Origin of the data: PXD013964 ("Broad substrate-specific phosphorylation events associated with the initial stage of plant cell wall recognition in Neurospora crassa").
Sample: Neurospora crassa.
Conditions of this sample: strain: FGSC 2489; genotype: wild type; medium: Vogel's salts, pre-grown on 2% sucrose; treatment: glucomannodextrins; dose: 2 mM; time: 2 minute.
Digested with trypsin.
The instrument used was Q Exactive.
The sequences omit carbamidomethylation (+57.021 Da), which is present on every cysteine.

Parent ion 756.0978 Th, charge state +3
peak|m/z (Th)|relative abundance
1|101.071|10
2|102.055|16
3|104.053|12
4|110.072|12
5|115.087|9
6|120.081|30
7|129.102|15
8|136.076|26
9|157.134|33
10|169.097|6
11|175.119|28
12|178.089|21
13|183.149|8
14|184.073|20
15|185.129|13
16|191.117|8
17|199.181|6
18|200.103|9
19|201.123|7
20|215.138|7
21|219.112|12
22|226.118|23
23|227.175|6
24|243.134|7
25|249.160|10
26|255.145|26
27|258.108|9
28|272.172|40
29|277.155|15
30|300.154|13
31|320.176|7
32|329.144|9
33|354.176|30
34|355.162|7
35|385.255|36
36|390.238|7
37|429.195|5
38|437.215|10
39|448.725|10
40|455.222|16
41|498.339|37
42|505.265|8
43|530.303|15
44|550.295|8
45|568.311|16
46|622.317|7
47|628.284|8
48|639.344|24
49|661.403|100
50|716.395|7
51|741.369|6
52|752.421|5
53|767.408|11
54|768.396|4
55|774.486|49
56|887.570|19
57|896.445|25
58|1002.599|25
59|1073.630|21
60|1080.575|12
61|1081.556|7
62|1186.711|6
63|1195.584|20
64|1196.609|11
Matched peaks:
175.119  y1 +R
272.172  y2 +P
385.255  y3 +L
498.339  y4 +I
661.403  y5 +Y
774.486  y6 +I
887.570  y7 +L
1002.599  y8 +D
1073.630  y9 +A
1186.711  y10 +L
185.129  b2 +AI
639.344  b6
752.421  b7 +L
1080.575  b10 +AQE
255.145  y2-NH3
622.317  b6-NH3
157.134  a2
199.181  internal LI-CO
200.103  internal AQ
215.138  internal TL
226.118  internal PQ
227.175  internal LI
243.134  internal EL
249.160  internal IY-CO
258.108  internal QE
277.155  internal IY
300.154  internal LAD
329.144  internal AQE
354.176  internal PQQ
390.238  internal LIY
429.195  internal ELAD
455.222  internal PQQT
505.265  internal DLIY
568.311  internal PQQTL
101.071  immonium Q
102.055  immonium E
136.076  immonium Y
Assignment: AIPQQTLAQELADLIYILPR
Match probability: 99%
Modified residues: none; Formula: C104H172N26O30; Precursor error: -0.7 ppm; Intensity explained: 70%; Bonds covered: 13 of 19; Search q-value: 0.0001; Taxon: Neurospora crassa